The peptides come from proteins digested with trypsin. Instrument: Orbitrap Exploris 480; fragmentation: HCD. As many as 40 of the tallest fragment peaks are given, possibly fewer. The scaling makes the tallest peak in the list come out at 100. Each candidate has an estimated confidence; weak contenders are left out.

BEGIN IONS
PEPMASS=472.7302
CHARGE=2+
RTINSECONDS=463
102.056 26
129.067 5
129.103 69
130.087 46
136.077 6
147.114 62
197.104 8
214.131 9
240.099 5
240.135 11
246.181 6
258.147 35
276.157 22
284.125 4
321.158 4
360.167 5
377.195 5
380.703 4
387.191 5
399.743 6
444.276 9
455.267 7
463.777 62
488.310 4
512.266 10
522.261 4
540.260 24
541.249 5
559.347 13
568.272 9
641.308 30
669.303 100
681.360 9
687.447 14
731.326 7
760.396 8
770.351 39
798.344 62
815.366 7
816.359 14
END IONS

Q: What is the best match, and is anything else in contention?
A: GRYYEEK
Probability: 99%

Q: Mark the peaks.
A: 102.056 imm E, 129.103 y1-H2O, 130.087 y1-NH3, 136.077 imm Y, 147.114 y1, 197.104 b2-NH3, 214.131 b2, 258.147 y2-H2O, 276.157 y2, 360.167 b3-NH3, 377.195 b3, 387.191 y3-H2O, 512.266 a4, 540.260 b4, 641.308 a5, 669.303 b5, 731.326 y5, 770.351 a6, 798.344 b6

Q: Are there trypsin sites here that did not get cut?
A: The sequence shows 1: after R2.

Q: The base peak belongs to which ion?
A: The m/z 669.303 peak is b5, meaning the first 5 residues (GRYYE), charge 1+.

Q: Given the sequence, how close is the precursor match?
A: The calculated m/z comes out at 472.7272, for an error of +6.2 ppm.

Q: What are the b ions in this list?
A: b2, b3, b4, b5 and b6.